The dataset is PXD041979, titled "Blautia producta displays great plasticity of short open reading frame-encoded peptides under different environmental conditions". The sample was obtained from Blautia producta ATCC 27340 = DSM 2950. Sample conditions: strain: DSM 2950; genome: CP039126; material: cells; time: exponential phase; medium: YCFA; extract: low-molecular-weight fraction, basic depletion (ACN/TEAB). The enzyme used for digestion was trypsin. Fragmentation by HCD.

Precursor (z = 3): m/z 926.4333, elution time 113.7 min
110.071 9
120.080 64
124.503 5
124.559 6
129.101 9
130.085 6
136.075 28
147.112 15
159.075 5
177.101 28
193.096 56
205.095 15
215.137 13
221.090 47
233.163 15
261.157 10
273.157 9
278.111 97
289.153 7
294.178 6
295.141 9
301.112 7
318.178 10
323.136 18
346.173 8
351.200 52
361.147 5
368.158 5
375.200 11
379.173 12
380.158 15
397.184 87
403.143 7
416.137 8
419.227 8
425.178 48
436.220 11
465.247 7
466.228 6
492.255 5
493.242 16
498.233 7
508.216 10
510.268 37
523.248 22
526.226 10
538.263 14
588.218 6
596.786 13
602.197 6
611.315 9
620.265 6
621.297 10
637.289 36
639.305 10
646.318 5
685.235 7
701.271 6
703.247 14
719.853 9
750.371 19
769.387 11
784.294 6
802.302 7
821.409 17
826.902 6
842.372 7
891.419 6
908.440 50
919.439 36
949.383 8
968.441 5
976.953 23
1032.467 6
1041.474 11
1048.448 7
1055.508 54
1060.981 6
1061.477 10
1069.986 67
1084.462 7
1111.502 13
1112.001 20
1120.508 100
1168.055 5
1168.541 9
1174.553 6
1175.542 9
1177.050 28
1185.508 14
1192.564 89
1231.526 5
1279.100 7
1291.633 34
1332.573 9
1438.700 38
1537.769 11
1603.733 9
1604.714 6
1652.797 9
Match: GYGFITGEDGQDVFVHFSAINGDGFK
P(correct): 99%
Competing matches: none in contention
PTMs: none
Theoretical neutral mass: 2776.2769 Da
Backbone bonds with an ion: 23 of 25
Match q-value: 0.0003
From protein: Cold-shock protein (GXM18_07700, A0ABX6J5K1)
Residues: 14-39
Organism: Blautia producta
Residues the ladder does not order: G1-Y2, G10-Q11
Labelled peaks: y1 at 147.112, y2 at 294.178, y3 at 351.200, y4 at 466.228, y5 at 523.248, y6 at 637.289, y7 at 750.371, y8 at 821.409, y9 at 908.440, y10 at 1055.508, y11 at 1192.564, y11(2+) at 596.786, y12 at 1291.633, y12(2+) at 646.318, y13 at 1438.700, y13(2+) at 719.853, y14 at 1537.769, y14(2+) at 769.387, y15 at 1652.797, y15(2+) at 826.902, y17(2+) at 919.439, y18(2+) at 976.953, y19(2+) at 1041.474, y20(2+) at 1069.986, y21(2+) at 1120.508, y22(2+) at 1177.050, y24(2+) at 1279.100, b2 at 221.090, b3 at 278.111, b4 at 425.178, b5 at 538.263, b6 at 639.305, y1-18 at 129.101, y1-17 at 130.085, y6-17 at 620.265, y9-17 at 891.419, y11-18 at 1174.553, y11-17 at 1175.542, y18-17(2+) at 968.441, y19-18(2+) at 1032.467, y20-18(2+) at 1060.981, y20-17(2+) at 1061.477, y21-18(2+) at 1111.502, y21-17(2+) at 1112.001, y22-17(2+) at 1168.541, b6-18 at 621.297, a2 at 193.096, a4 at 397.184, a5 at 510.268, a6 at 611.315, int(TG) at 159.075, int(GF-28) at 177.101, int(GF) at 205.095, int(IT) at 215.137, int(FI-28) at 233.163, int(FI) at 261.157, int(DGQ) at 301.112, int(GFI) at 318.178, int(YGF) at 368.158, int(TGED) at 403.143, int(DGQD) at 416.137, int(GFIT) at 419.227, imm H at 110.071, imm F at 120.080, imm Y at 136.075